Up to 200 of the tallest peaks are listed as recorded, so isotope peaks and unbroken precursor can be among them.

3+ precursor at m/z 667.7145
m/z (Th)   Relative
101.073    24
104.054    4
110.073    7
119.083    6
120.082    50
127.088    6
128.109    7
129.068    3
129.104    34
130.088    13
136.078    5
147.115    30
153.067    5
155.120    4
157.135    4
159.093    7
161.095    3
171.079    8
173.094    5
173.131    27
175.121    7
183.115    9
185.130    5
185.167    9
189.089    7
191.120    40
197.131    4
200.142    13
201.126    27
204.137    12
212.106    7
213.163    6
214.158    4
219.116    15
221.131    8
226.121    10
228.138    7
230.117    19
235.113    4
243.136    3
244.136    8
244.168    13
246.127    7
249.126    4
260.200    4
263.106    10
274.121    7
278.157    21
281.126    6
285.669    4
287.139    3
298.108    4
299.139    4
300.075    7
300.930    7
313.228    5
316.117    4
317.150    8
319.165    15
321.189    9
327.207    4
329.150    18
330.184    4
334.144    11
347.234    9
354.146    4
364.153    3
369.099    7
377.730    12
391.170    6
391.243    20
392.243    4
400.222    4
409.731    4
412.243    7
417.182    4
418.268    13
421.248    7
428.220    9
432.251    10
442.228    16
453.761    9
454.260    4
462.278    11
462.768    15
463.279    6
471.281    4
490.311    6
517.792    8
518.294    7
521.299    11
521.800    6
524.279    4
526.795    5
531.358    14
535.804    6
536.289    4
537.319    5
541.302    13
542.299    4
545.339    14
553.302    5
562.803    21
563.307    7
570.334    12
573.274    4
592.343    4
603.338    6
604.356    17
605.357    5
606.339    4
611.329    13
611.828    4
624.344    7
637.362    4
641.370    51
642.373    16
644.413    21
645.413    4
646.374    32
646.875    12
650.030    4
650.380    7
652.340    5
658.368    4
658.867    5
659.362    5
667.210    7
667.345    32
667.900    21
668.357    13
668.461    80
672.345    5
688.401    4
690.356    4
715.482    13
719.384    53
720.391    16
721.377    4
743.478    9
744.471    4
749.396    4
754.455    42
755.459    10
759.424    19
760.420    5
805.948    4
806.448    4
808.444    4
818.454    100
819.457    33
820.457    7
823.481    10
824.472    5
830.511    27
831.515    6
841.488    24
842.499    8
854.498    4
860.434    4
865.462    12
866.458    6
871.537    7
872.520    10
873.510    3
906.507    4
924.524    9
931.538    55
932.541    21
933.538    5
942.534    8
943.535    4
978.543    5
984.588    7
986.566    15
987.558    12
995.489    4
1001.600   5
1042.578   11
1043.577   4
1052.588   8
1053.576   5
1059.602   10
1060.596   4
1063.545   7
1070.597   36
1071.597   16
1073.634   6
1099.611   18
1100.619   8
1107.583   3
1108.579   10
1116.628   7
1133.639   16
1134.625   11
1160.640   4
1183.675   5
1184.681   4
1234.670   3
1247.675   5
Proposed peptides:
  KALEQALSTQIVDNVLMK: 99%
Mods: none | Monoisotopic mass: 2000.0976 Da | Share of listed intensity explained: 47% | Bond coverage: 15 of 17 | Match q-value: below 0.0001 | Measured neutral mass: 2000.122 Da
Explained peaks: y1 at 147.115 | y2 at 278.157 | y3 at 391.243 | y4 at 490.311 | y5 at 604.356 | y6 at 719.384 | y7 at 818.454 | y7²⁺ at 409.731 | y8 at 931.538 | y9 at 1059.602 | y10 at 1160.640 | y11 at 1247.675 | y11²⁺ at 624.344 | b2 at 200.142 | b3 at 313.228 | b5 at 570.334 | b5²⁺ at 285.669 | b6 at 641.370 | b6²⁺ at 321.189 | b7 at 754.455 | b7²⁺ at 377.730 | b8 at 841.488 | b8²⁺ at 421.248 | b9 at 942.534 | b10 at 1070.597 | b10²⁺ at 535.804 | b11 at 1183.675 | b11²⁺ at 592.343 | b15²⁺ at 805.948 | y1-H2O at 129.104 | y1-NH3 at 130.088 | y9-NH3 at 1042.578 | y9-H2O²⁺ at 521.299 | b2-NH3 at 183.115 | b5-NH3 at 553.302 | b8-H2O at 823.481 | b8-H2O²⁺ at 412.243 | b9-H2O at 924.524 | b9-H2O²⁺ at 462.768 | b10-H2O at 1052.588 | b10-NH3 at 1053.576 | b10-H2O²⁺ at 526.795 | internal-AL-CO at 157.135 | internal-ST-CO at 161.095 | internal-ST-H2O at 171.079 | internal-AL at 185.130 | internal-IV-CO at 185.167 | internal-ST at 189.089 | internal-TQ-H2O at 212.106 | internal-IV at 213.163 | internal-TQ at 230.117 | internal-LE at 243.136 | internal-STQ-H2O at 299.139 | internal-STQ at 317.150 | internal-NVL at 327.207 | internal-EQA at 329.150 | internal-QALS at 400.222 | internal-VDNV at 428.220 | immonium Q at 101.073 | immonium M at 104.054 | y3 isotope at 392.243 | y9-H2O²⁺ isotope at 521.800 | y5 isotope at 605.357 | b6 isotope at 642.373 | y6 isotope at 720.391 | b7 isotope at 755.459 | b15²⁺ isotope at 806.448 | y7 isotope at 819.457 | y7 2nd isotope at 820.457 | b8 isotope at 842.499 | y8 isotope at 932.541 | y8 2nd isotope at 933.538 | b9 isotope at 943.535 | y9-NH3 isotope at 1043.577 | y9 isotope at 1060.596 | b10 isotope at 1071.597 | b11 isotope at 1184.681
Probable co-eluting peptide: VTFDQVVLIDGK/2 at m/z 667.38, with b2 at 201.126 | y2 at 204.137 | y3 at 319.165 | y4 at 432.251 | y5 at 545.339 | b6 at 690.356 | y7 at 743.478 | y8 at 871.537 | y9 at 986.566 | y10 at 1133.639

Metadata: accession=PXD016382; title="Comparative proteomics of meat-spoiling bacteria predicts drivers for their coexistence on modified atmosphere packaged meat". Sample details: material: bacterial cells; medium: meat simulation medium; time: exponential growth phase. Proteolysis was carried out with trypsin. Precursors were fragmented using HCD; instrument: Q Exactive HF-X.